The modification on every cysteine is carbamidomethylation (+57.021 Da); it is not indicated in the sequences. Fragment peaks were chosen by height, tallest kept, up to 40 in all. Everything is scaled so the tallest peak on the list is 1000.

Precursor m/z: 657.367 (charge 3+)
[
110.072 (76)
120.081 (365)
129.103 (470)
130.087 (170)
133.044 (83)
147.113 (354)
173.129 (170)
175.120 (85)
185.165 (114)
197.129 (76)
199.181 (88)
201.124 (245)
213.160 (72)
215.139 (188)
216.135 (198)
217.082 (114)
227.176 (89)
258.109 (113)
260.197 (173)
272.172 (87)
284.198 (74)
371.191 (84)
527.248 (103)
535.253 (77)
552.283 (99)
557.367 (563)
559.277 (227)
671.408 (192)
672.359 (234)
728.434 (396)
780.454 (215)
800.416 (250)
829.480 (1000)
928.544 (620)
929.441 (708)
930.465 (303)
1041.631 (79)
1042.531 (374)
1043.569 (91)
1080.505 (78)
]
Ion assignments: 147.113 is y1 | 260.197 is y2 | 557.367 is y5 | 671.408 is y6 | 728.434 is y7 | 829.480 is y8 | 928.544 is y9 | 1041.631 is y10 | 216.135 is b2 | 559.277 is b5 | 672.359 is b6 | 800.416 is b7 | 1042.531 is b9 | 129.103 is y1-H2O | 130.087 is y1-NH3 | 173.129 is VT-CO internal | 185.165 is IV-CO internal | 201.124 is VT internal | 213.160 is IV internal | 258.109 is QE internal | 371.191 is Q[Deamidated]IQ internal
Peptide candidates: {"SKVDQ[Deamidated]IQEIVTGNPTVIK": "very high"}
Modified residues: deamidation on Q5
Intensity explained: 67%
Backbone bonds with an ion: 12 of 17
Protein match: Ras GTPase-activating-like protein IQGAP1 (IQGAP1, P46940)
Protein's organism: Homo sapiens
Residues the ladder does not order: S1-K2, V3-Q5, P14-V16

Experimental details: Sample source (organism): Homo sapiens. Sample details: strain: HEK293T; material: cells; method: Q Exactive, data-dependent MS/MS. The digestion used trypsin. Peptide fragmentation: HCD.